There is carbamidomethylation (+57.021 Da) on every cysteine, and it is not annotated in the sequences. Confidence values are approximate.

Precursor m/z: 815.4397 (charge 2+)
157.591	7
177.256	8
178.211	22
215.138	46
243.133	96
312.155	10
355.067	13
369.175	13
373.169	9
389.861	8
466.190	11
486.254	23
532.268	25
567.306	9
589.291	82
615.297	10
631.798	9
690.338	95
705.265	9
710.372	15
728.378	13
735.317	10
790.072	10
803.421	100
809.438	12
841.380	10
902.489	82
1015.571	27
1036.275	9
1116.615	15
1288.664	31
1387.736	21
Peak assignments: [(215.14, "a2"), (243.13, "b2"), (373.17, "VGDT internal"), (532.27, "y6"), (589.29, "y7"), (615.30, "b6"), (690.34, "y8"), (710.37, "b7-H2O"), (728.38, "b7"), (803.42, "y9"), (809.44, "b8-H2O"), (902.49, "y10"), (1015.57, "y11"), (1116.62, "y12"), (1288.66, "y14"), (1387.74, "y15")]
Match: LEVGDTLVITGPSGSGK
Match confidence: almost certain, 99%
Modifications: none
Elemental formula: C70H120N18O26
Monoisotopic mass: 1628.8621 Da
Bond coverage: 9 of 16
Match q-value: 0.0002
Species: Mycolicibacterium smegmatis
Neutral mass: 1628.865 Da
Order not shown by the fragments: L1-E2, G4-D5, P12-K17

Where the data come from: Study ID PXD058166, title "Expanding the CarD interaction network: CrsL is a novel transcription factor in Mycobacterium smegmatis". The sample is from Mycolicibacterium smegmatis. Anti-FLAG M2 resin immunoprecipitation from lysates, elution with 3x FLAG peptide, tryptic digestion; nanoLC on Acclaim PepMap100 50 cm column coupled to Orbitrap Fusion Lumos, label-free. Recorded for this sample: material: cells; genotype: CarD-FLAG; treatment: anhydrotetracycline induction; dose: 1 ng/mL anhydrotetracycline; time: stationary phase (24 h); medium: Middlebrook 7H9 with 0.2% glycerol and 0.05% Tween 80; extract: anti-FLAG immunoprecipitation eluate. Digested with trypsin. Which instrument and fragmentation? Orbitrap Fusion Lumos and HCD.